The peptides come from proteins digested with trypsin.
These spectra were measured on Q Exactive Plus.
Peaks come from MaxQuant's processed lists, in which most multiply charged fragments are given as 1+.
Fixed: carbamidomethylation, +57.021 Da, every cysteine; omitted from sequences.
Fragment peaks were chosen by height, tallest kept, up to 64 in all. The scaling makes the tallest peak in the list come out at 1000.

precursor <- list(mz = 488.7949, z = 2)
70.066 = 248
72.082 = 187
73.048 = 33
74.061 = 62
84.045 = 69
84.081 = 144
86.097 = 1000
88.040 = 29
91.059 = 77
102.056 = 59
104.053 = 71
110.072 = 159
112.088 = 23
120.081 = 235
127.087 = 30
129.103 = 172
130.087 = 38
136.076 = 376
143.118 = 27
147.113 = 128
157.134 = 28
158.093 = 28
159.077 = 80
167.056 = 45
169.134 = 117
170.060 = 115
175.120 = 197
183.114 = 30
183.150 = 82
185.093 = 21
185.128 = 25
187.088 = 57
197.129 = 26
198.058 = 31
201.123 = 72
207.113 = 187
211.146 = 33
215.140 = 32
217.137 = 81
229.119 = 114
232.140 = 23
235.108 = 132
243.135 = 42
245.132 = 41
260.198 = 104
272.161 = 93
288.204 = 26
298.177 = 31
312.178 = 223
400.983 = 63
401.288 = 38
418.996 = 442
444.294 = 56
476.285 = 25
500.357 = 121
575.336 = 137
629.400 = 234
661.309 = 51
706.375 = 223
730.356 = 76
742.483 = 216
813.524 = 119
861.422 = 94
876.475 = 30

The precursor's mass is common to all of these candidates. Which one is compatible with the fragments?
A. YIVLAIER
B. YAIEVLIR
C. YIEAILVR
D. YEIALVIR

YAIEVLIR, listed as B. Matched b and y ions stand at 2 for A, 8 for B, 3 for C and 4 for D.

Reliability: 99%
What each peak is: 72.08 -> V immonium, 84.05 -> E-H2O immonium, 86.10 -> L/I immonium, 102.06 -> E immonium, 112.09 -> R-NH3 immonium, 136.08 -> Y immonium, 158.09 -> y1-NH3, 175.12 -> y1, 207.11 -> a2, 235.11 -> b2, 288.20 -> y2, 401.29 -> y3, 500.36 -> y4, 629.40 -> y5, 742.48 -> y6, 813.52 -> y7